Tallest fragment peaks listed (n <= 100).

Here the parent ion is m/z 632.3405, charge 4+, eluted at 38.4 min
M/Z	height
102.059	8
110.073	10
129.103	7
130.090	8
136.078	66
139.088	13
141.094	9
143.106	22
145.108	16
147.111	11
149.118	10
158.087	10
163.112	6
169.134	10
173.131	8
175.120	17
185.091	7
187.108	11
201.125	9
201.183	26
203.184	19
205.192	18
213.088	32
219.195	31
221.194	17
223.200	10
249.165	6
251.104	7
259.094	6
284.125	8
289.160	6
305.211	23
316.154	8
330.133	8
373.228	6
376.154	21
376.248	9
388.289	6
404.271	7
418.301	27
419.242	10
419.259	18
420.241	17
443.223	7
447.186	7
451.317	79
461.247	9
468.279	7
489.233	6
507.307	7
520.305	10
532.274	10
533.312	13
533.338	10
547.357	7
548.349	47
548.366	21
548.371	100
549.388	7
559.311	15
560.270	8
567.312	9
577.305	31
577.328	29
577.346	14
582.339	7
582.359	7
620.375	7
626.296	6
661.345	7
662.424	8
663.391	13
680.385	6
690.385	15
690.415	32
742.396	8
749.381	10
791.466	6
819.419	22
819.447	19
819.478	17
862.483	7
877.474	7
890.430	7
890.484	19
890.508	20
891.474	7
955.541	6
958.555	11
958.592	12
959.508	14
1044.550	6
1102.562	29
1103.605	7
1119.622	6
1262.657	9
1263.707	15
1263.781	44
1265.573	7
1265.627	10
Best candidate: (+304.21)-NTGIEAPDYLATVDVDPK(+304.21) (prob. 99%)
Elemental formula: C98[13C]14H180N26[15N]2O37; Precursor mass error: -5.8 ppm; Intensity explained: 34%; Cleavages seen: 11 of 17; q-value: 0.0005; Taxon: Felis catus; Stretches of unproven order: P7-D8, L10-V15
Peak labels: 136.078 [immonium Y], 284.125 [int. APD], 305.211 [intact tag], 373.228 [y4-NH3++], 419.259 [b1], 447.186 [int. APDY], 451.317 [y1], 489.233 [int. PDYL], 520.305 [b2], 548.371 [y2], 559.311 [b3-H2O], 560.270 [int. PDYLA], 577.328 [b3], 663.391 [y3], 690.415 [b4], 819.447 [b5], 890.484 [b6], 958.555 [y6-H2O], 1102.562 [b8], 1265.627 [b9]

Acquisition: The biological source of the sample is Felis catus. Proteolytic enzyme: trypsin. The mass spectrometer was TripleTOF 5600.